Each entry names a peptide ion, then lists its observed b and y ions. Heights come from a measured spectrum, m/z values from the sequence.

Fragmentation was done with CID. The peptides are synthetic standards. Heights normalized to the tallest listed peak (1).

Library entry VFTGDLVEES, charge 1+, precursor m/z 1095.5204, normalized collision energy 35
(520.240, 0.04) <b5>;(576.288, 0.02) <y5>;(633.324, 0.19) <b6>;(691.314, 0.01) <y6>;(732.393, 0.43) <b7>
(748.336, 0.04) <y7>;(849.384, 0.12) <y8>;(861.435, 0.35) <b8>;(990.478, 1.00) <b9>;(996.452, 0.01) <y9>

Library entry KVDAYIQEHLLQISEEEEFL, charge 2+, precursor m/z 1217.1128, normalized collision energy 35
(577.298, 0.04) <b5>;(666.298, 0.01) <y5>;(690.382, 0.07) <b6>;(719.888, 0.05) <b12++>;(776.430, 0.06) <b13++>
(795.341, 0.02) <y6>;(818.441, 0.05) <b7>;(819.946, 0.05) <b14++>;(882.373, 0.05) <y7>;(884.467, 0.04) <b15++>
(947.483, 0.10) <b8>;(948.989, 0.12) <b16++>;(995.457, 0.05) <y8>;(1013.510, 0.25) <b17++>;(1078.031, 0.66) <b18++>
(1084.542, 0.14) <b9>;(1103.531, 0.01) <y18++>;(1123.515, 0.06) <y9>;(1151.566, 1.00) <b19++>;(1153.065, 0.24) <y19++>
(1197.626, 0.20) <b10>;(1236.599, 0.02) <y10>;(1310.710, 0.34) <b11>;(1349.683, 0.01) <y11>;(1438.769, 0.27) <b12>
(1486.742, 0.09) <y12>;(1551.853, 0.53) <b13>;(1615.785, 0.03) <y13>;(1638.885, 0.06) <b14>;(1743.844, 0.03) <y14>
(1767.928, 0.06) <b15>;(1856.928, 0.03) <y15>;(1896.970, 0.02) <b16>

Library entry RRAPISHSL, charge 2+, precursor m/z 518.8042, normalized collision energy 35
(219.134, 0.04) <y2>;(278.658, 0.04) <y5++>;(297.695, 0.04) <b5++>;(313.210, 0.12) <b2>;(341.211, 0.08) <b6++>
(356.193, 0.25) <y3>;(384.247, 0.12) <b3>;(409.741, 1.00) <b7++>;(440.754, 0.17) <y8++>;(443.225, 0.12) <y4>
(453.257, 0.58) <b8++>;(594.383, 0.12) <b5>;(653.362, 0.29) <y6>;(681.415, 0.04) <b6>;(724.399, 0.17) <y7>
(880.500, 0.08) <y8>

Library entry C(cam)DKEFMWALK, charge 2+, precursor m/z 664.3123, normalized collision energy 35
(260.197, 0.17) <y2>;(276.065, 0.15) <b2>;(331.234, 0.23) <y3>;(340.639, 0.01) <b5++>;(398.215, 0.01) <y6++>
(404.160, 0.16) <b3>;(406.159, 0.03) <b6++>;(462.736, 0.04) <y7++>;(499.199, 0.26) <b7++>;(517.313, 0.47) <y4>
(526.784, 0.38) <y8++>;(533.202, 0.42) <b4>;(534.718, 0.24) <b8++>;(584.297, 0.12) <y9++>;(591.260, 0.11) <b9++>
(648.354, 0.34) <y5>;(680.271, 0.10) <b5>;(795.422, 0.90) <y6>;(811.311, 0.20) <b6>;(924.465, 1.00) <y7>
(997.391, 0.26) <b7>;(1052.560, 0.54) <y8>;(1068.428, 0.44) <b8>;(1167.587, 0.03) <y9>;(1181.512, 0.57) <b9>

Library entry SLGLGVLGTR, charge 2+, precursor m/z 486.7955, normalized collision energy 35
(175.119, 0.03) <y1>;(201.123, 0.22) <b2>;(258.145, 0.22) <b3>;(276.167, 0.06) <y2>;(333.188, 0.48) <y3>
(358.227, 0.02) <y7++>;(371.229, 0.31) <b4>;(386.737, 0.16) <y8++>;(428.250, 0.09) <b5>;(443.279, 0.05) <y9++>
(446.272, 0.54) <y4>;(527.319, 0.21) <b6>;(545.341, 0.15) <y5>;(602.362, 1.00) <y6>;(640.403, 0.20) <b7>
(697.424, 0.04) <b8>;(715.446, 0.10) <y7>;(772.468, 0.87) <y8>;(798.472, 0.03) <b9>

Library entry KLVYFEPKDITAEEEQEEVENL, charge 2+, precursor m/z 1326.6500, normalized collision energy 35
(474.256, 0.01) <y4>;(504.318, 0.06) <b4>;(603.298, 0.02) <y5>;(651.386, 0.16) <b5>;(732.341, 0.04) <y6>
(780.429, 0.69) <b6>;(832.432, 0.01) <b14++>;(860.400, 0.06) <y7>;(877.482, 0.02) <b7>;(888.413, 0.02) <y15++>
(896.954, 0.02) <b15++>;(936.939, 0.02) <y16++>;(960.983, 0.06) <b16++>;(989.442, 0.04) <y8>;(1001.460, 0.01) <y17++>
(1005.577, 0.10) <b8>;(1025.504, 0.08) <b17++>;(1074.995, 0.06) <y18++>;(1090.026, 0.61) <b18++>;(1118.485, 0.05) <y9>
(1120.604, 0.22) <b9>;(1139.560, 1.00) <b19++>;(1156.526, 0.04) <y19++>;(1204.081, 0.92) <b20++>;(1206.060, 0.08) <y20++>
(1233.688, 0.34) <b10>;(1247.527, 0.06) <y10>;(1261.103, 0.77) <b21++>;(1262.603, 0.39) <y21++>;(1334.735, 0.09) <b11>
(1405.773, 0.26) <b12>;(1419.612, 0.03) <y12>;(1532.696, 0.03) <y13>;(1534.815, 0.31) <b13>;(1647.723, 0.02) <y14>
(1663.858, 0.23) <b14>;(1775.818, 0.05) <y15>;(1792.900, 0.19) <b15>;(1872.871, 0.44) <y16>;(1920.959, 0.13) <b16>

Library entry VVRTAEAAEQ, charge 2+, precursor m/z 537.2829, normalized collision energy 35
(199.144, 0.02) <b2>;(276.119, 0.17) <y2>;(328.690, 0.01) <b6++>;(347.156, 0.13) <y3>;(355.245, 0.10) <b3>
(399.727, 0.07) <b8++>;(418.193, 0.18) <y4>;(456.293, 0.03) <b4>;(464.248, 0.38) <b9++>;(487.749, 0.03) <y9++>
(527.330, 0.15) <b5>;(547.236, 0.03) <y5>;(618.273, 0.02) <y6>;(656.373, 0.24) <b6>;(719.321, 0.09) <y7>
(727.410, 0.33) <b7>;(798.447, 0.72) <b8>;(875.422, 0.08) <y8>;(927.489, 1.00) <b9>;(974.490, 0.02) <y9>

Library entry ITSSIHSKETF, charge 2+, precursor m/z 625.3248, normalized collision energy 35
(215.139, 0.06) <b2>;(267.134, 0.15) <y2>;(389.203, 0.06) <b4>;(396.177, 0.12) <y3>;(431.227, 0.03) <y7++>
(474.743, 0.12) <y8++>;(492.261, 0.15) <b9++>;(502.287, 0.09) <b5>;(518.259, 0.52) <y9++>;(524.271, 0.27) <y4>
(542.785, 1.00) <b10++>;(568.783, 0.36) <y10++>;(611.304, 0.33) <y5>;(639.346, 0.18) <b6>;(726.378, 0.06) <b7>
(748.362, 0.58) <y6>;(854.473, 0.12) <b8>;(861.446, 0.09) <y7>;(948.479, 0.06) <y8>;(983.516, 0.15) <b9>
(1035.510, 0.18) <y9>;(1084.563, 0.06) <b10>;(1136.558, 0.03) <y10>